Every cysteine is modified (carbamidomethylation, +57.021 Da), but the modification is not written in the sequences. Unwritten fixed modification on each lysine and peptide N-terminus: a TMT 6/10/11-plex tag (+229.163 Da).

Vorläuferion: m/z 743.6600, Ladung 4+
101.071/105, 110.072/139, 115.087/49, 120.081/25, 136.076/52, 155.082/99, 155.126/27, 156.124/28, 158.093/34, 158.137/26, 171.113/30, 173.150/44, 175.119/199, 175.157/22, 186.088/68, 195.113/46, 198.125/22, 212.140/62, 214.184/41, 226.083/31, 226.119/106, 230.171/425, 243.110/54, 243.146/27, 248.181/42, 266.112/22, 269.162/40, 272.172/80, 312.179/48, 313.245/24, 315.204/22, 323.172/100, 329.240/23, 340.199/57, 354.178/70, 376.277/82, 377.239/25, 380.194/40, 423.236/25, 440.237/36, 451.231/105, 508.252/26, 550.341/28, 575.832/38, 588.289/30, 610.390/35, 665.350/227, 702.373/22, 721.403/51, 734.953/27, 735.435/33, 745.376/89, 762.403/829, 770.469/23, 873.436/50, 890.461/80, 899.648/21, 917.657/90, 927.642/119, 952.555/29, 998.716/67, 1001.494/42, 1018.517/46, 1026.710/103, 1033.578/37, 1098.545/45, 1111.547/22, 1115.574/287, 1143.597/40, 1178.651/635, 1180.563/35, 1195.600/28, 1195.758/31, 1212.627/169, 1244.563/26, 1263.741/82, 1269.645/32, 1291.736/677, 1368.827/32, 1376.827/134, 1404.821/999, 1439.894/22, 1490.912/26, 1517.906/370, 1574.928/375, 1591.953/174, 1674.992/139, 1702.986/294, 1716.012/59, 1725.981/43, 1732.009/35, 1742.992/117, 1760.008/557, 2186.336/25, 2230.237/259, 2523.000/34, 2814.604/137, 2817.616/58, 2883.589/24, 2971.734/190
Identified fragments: y1 at 175.119, y2 at 312.179, y3 at 440.237, y5 at 665.350, y6 at 762.403, y7 at 890.461, y8 at 1018.517, y9 at 1115.574, y10 at 1212.627, y11 at 1269.645, b8 at 952.555, b10 at 1178.651, b11 at 1291.736, b12 at 1404.821, b13 at 1517.906, b14 at 1574.928, b15 at 1702.986, b16 at 1760.008, y1-NH3 at 158.093, y6-NH3 at 745.376, y7-NH3 at 873.436, y8-NH3 at 1001.494, y9-NH3 at 1098.545, y10-NH3 at 1195.600, b4-NH3 at 610.390, b16-NH3 at 1742.992, a11 at 1263.741, a12 at 1376.827, a15 at 1674.992, a16 at 1732.009, internal PG at 155.082, internal LG at 171.113, internal GQ at 186.088, internal PP at 195.113, internal PQ-CO at 198.125, internal PQ at 226.119, internal GQG at 243.110, internal PPQ at 323.172, internal PQQ at 354.178, internal QGPP at 380.194, internal PPQQ at 451.231, internal PPQQH at 588.289, Q immonium at 101.071, H immonium at 110.072, whole tag at 230.171
Leading candidate: GALRPGNGPEILLGQGPPQQPPQQHR
How sure: confident
Mods: only the fixed ones | Calculated monoisotopic mass: 2970.6103 Da | Error: +0.2 ppm | Intensity explained: 74% | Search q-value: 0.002 | From protein: BMP-2-inducible protein kinase (BMP2K, Q9NSY1) | Observed mass: 2970.611 Da | Order not shown by the fragments: G1-G8, P9-E10, P22-Q23

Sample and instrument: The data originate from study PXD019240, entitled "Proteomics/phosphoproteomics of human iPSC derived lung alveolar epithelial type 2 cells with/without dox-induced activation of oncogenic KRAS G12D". The sample was obtained from Homo sapiens. The sample was digested using trypsin. Data acquired on Q Exactive HF-X. The software merged each recognised isotope cluster into one peak at charge 1.